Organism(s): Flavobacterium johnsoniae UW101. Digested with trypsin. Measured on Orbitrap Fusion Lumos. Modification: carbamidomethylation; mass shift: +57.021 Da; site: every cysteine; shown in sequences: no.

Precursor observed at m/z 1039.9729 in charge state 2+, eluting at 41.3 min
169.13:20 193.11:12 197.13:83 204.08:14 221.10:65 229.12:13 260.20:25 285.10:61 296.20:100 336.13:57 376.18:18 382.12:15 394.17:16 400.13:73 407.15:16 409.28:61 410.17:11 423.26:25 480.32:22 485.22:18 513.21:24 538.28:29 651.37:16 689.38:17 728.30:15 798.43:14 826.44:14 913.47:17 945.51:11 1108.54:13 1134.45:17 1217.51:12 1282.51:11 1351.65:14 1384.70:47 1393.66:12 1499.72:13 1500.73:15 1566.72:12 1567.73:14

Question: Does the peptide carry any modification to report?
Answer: Yes. Modification entry: oxidation on M1.

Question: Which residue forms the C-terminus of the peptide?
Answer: Residue: lysine (K).

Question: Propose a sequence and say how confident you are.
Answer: M[+15.9949]HDISQYQDFFIDYLK
ID confidence: 99%
Alternatives: none

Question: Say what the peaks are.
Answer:
b3: 400.13
b2-64: 221.10
b2: 285.10
b3-64: 336.13
y4: 538.28
y2: 260.20
y3: 423.26
b4: 513.21
a4: 485.22
internal FID: 376.18
b9: 1134.45
y5: 651.37
internal YQD: 407.15
b3-18: 382.12
b6: 728.30
y6: 798.43
y10: 1351.65
b10-64: 1217.51
y7: 945.51
internal DFF: 410.17

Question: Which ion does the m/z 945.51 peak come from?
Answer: The peak at m/z 945.51 is assigned to y7, which represents the last 7 residues (FFIDYLK), charge 1+.

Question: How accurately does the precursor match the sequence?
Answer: Error -6.9 ppm vs. calculated m/z 1039.9800.

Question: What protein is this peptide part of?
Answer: Polyprenyl synthetase (Fjoh_1263, A5FKH2), residues 1 to 16.